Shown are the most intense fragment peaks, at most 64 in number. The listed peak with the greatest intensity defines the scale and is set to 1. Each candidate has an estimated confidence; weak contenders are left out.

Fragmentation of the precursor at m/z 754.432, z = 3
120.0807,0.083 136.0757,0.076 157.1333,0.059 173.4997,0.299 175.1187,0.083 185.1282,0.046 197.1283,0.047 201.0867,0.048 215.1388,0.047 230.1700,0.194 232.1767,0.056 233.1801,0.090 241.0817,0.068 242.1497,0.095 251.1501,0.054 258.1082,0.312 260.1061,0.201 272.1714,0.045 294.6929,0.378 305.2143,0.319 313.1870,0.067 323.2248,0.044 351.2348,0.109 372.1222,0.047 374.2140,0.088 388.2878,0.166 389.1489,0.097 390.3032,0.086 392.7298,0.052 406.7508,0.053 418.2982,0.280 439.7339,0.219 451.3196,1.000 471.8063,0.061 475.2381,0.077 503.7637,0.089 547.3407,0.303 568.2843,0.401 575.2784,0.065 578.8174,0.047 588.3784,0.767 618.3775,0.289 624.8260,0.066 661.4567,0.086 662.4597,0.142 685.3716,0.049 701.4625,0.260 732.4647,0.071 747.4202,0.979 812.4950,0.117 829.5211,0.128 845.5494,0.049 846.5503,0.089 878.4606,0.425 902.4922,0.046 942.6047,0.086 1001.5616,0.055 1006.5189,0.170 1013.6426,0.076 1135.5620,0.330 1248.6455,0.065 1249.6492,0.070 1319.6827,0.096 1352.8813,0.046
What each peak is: 451.3196 -> y1, 588.3784 -> y2, 294.6929 -> y2++, 701.4625 -> y3, 351.2348 -> y3++, 829.5211 -> y4, 942.6047 -> y5, 471.8063 -> y5++, 1013.6426 -> y6, 418.2982 -> b1, 547.3407 -> b2, 618.3775 -> b3, 747.4202 -> b4, 878.4606 -> b5, 1006.5189 -> b6, 1135.5620 -> b7, 1248.6455 -> b8, 1319.6827 -> b9, 812.4950 -> y4-NH3, 406.7508 -> y4-NH3++, 390.3032 -> a1, 157.1333 -> LA-CO internal, 185.1282 -> LA internal, 201.0867 -> EA internal, 242.1497 -> IQ internal, 251.1501 -> LH internal, 258.1082 -> QE internal, 260.1061 -> MQ internal, 313.1870 -> AIQ internal, 389.1489 -> EMQ internal, 305.2143 -> tag ion, 1249.6492 -> b8 13C
Match: [TMTpro]-LEAEMQELAIQLHK[TMTpro] (confidence 0.99)
Calculated monoisotopic mass: 2260.2746 Da
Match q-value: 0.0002
Neutral mass: 2260.274 Da

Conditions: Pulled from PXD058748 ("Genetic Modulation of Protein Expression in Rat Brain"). The sample was sourced from Rattus norvegicus. Sample details: material: whole brain. The peptides come from proteins digested with trypsin. Spectra were acquired by HCD fragmentation; the instrument was Orbitrap Fusion.